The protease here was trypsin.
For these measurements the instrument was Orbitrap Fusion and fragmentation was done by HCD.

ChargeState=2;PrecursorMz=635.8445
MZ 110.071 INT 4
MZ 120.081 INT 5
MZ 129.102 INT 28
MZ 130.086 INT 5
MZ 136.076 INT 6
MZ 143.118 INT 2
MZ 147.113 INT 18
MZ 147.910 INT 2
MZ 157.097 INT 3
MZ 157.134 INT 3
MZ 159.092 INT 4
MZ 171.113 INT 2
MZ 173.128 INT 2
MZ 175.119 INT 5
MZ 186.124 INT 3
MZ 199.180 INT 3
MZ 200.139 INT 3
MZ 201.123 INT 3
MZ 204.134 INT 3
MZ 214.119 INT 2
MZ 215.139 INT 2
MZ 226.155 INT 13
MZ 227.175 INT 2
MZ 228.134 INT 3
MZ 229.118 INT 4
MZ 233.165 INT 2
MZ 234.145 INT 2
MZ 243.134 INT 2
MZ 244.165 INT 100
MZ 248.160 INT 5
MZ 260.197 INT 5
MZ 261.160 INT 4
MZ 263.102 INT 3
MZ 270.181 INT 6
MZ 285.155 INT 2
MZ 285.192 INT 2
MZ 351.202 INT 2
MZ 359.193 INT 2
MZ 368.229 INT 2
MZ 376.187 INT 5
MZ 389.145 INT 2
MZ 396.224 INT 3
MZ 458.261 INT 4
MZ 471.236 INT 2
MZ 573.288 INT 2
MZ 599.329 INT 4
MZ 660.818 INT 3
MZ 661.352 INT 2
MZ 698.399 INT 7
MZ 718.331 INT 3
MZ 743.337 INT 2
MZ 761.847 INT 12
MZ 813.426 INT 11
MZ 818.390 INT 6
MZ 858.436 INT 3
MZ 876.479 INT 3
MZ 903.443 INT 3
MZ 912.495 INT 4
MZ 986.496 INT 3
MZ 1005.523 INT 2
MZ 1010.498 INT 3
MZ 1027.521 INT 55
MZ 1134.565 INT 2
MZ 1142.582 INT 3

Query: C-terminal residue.
Lysine [K].

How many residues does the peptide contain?
11 residues in total.

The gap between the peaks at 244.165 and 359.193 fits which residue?
The difference is 115.028, which corresponds to aspartate (D), residue mass 115.027.

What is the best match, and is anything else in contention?
- KGVQWVDVDPK, probability 99%

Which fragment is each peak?
y1-H2O+ 129.10; y1-NH3+ 130.09; y1+ 147.11; int(GV) 157.10; imm W 159.09; b2+ 186.12; int(VQ-CO) 200.14; y2-H2O+ 226.16; int(VQ) 228.13; y2+ 244.17; int(GVQ) 285.16; b3+ 285.19; y3+ 359.19; b4-NH3+ 396.22; y4+ 458.26; int(GVQW) 471.24; y5+ 573.29; b5+ 599.33; b6+ 698.40; b7+ 813.43; y7+ 858.44; b8+ 912.50; y8+ 986.50; b9-NH3+ 1010.50; b9+ 1027.52; y10+ 1142.58

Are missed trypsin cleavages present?
Cleavage did not occur after K1; the total is 1.